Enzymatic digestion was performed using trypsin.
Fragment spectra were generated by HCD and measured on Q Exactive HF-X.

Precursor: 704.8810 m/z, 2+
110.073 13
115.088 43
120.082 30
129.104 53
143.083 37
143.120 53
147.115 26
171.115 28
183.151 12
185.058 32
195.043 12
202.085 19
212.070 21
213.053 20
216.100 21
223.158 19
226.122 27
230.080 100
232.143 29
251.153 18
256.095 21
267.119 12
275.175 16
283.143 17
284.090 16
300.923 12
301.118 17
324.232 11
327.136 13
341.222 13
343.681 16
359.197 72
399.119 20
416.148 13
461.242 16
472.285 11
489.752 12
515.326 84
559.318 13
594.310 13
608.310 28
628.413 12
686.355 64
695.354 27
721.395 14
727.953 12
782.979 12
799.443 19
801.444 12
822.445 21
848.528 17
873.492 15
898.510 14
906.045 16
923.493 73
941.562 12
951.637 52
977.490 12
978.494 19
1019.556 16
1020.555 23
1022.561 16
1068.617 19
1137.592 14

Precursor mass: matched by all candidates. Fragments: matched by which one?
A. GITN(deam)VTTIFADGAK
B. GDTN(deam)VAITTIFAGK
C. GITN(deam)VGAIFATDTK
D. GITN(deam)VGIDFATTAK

Which one? A, GITN(deam)VTTIFADGAK. The number of matched b and y ions is 12 for A, 2 for B, 5 for C and 5 for D.

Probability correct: 99%
Fragment assignments: 147.12 [y1], 275.18 [y3], 461.24 [y5], 608.31 [y6], 721.40 [y7], 822.45 [y8], 923.49 [y9], 1022.56 [y10], 1137.59 [y11], 171.12 [b2], 801.44 [b8], 1019.56 [b10], 129.10 [y1-H2O], 143.12 [a2], 120.08 [F immonium]